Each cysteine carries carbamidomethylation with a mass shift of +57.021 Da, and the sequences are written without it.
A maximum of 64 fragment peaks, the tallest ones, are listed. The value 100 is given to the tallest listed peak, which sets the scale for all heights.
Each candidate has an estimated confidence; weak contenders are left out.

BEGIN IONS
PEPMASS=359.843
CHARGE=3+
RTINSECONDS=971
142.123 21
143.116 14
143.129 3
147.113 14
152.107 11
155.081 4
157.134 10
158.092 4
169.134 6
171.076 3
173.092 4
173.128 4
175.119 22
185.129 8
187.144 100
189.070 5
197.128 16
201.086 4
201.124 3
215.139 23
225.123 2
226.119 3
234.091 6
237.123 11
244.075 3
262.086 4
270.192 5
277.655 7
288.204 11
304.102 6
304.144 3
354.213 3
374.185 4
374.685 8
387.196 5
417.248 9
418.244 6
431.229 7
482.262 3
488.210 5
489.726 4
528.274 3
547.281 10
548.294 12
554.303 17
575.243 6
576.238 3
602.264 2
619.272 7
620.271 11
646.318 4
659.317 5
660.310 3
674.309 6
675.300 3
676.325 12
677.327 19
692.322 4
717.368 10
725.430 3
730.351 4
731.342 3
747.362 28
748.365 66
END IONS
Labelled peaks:
  175.119 y1
  554.303 y4
  288.204 y2
  717.368 y5
  417.248 y3
  277.655 y4^2
  270.192 y2-18
  489.726 y7^2
  158.092 y1-17
Suggested sequence: VCTYHELR 0.90
Modifications: only the fixed ones
Share of listed intensity explained: 14%
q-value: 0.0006
Protein: Lutropin subunit beta (LHB, P04651)
Location: 76-83
Species: Bos taurus
Observed mass: 1076.507 Da

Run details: Derived from Bos taurus. Experimental condition: material: anterior pituitary; time: 21 weeks of age. The protease here was trypsin. Instrument: Q Exactive HF, HCD.